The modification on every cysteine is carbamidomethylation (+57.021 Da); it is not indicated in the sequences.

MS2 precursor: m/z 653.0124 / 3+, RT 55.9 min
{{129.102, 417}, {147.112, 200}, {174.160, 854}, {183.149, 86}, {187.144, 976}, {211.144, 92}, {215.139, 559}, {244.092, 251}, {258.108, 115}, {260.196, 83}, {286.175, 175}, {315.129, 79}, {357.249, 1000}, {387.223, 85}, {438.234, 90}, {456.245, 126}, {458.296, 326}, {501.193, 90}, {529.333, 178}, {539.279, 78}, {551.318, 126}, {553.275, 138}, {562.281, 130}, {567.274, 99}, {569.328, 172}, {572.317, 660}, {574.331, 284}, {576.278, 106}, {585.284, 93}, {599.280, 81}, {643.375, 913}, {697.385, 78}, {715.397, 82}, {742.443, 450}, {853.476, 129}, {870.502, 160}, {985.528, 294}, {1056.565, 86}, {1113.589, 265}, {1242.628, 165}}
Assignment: TLATSLQEGADQVNATPLK (99%)
Formula: C83H141N23O31
Calculated mass: 1956.0164 Da
Precursor mass error: -0.5 ppm
Share of listed intensity explained: 73%
Backbone bonds with an ion: 15 of 18
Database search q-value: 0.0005
Observed mass: 1956.015 Da
Order taken from the database: T1-L2, S5-Q7
What each peak is:
y1+: 147.112
y2+: 260.196
y3+: 357.249
y4+: 458.296
y5+: 529.333
y6+: 643.375
y7+: 742.443
y8+: 870.502
y9+: 985.528
y10+: 1056.565
y11+: 1113.589
y12+: 1242.628
b2+: 215.139
b3+: 286.175
b4+: 387.223
b7+: 715.397
y1-H2O+: 129.102
y8-NH3+: 853.476
b5-H2O+: 456.245
b6-H2O+: 569.328
b7-H2O+: 697.385
a2+: 187.144
internal PL-CO: 183.149
internal PL: 211.144
internal DQ: 244.092
internal QE: 258.108
internal QEG: 315.129

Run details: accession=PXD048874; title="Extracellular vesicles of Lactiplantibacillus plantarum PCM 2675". Recorded for this sample: organism: Lactiplantibacillus plantarum; strain: PCM 2675; material: extracellular vesicles; medium: MRS agar. enzyme=trypsin. The spectra were recorded on Q Exactive HF.